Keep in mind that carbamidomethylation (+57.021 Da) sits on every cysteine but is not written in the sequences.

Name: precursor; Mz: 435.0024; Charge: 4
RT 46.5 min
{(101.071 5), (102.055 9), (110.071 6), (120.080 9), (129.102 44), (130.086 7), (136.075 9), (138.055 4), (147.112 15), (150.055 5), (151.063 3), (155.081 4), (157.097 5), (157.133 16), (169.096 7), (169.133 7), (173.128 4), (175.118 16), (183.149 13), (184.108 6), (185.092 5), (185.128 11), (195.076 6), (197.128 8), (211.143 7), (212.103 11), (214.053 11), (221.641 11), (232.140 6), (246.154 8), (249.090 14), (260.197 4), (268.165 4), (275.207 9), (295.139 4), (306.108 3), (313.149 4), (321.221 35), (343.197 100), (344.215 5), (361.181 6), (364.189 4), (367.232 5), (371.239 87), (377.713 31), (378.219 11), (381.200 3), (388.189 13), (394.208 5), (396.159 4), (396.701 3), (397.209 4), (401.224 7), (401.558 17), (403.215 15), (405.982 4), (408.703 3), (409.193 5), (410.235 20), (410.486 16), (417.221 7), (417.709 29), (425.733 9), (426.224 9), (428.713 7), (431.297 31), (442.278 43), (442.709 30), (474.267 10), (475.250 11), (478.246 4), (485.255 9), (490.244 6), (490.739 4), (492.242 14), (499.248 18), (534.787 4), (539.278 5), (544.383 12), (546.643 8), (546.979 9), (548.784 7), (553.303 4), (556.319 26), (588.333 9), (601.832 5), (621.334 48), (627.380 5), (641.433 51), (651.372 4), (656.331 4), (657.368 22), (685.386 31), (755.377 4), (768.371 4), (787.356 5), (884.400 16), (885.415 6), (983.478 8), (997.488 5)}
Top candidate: VPGDKQTGAEIPLGVKK (0.99)
Monoisotopic mass: 1735.9832 Da; Explained intensity: 26%; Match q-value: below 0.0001; Precursor neutral mass: 1735.980 Da; Order taken from the database: G3-E10, G14-V15
Fragment assignments: y6+ = 641.433, y1-H2O+ = 129.102, y6++ = 321.221, y4+ = 431.297, y16++++ = 410.235, y16++++ M+1 = 410.486, y1+ = 147.112, b10++ = 492.242, y5+ = 544.383, y16+++ M+1 = 546.979, immonium E = 102.055, y2+ = 275.207, b2+ = 197.128, b10+ = 983.478, y16+++ = 546.643, y1-NH3+ = 130.086, b11++ = 548.784, a2+ = 169.133, immonium Q = 101.071, int(PLGV) = 367.232, int(PLG) = 268.165

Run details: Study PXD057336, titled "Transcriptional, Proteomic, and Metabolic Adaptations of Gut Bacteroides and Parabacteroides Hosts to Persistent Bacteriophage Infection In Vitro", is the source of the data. Digestion enzyme: trypsin. Spectra from Orbitrap Exploris 480, fragmentation method HCD.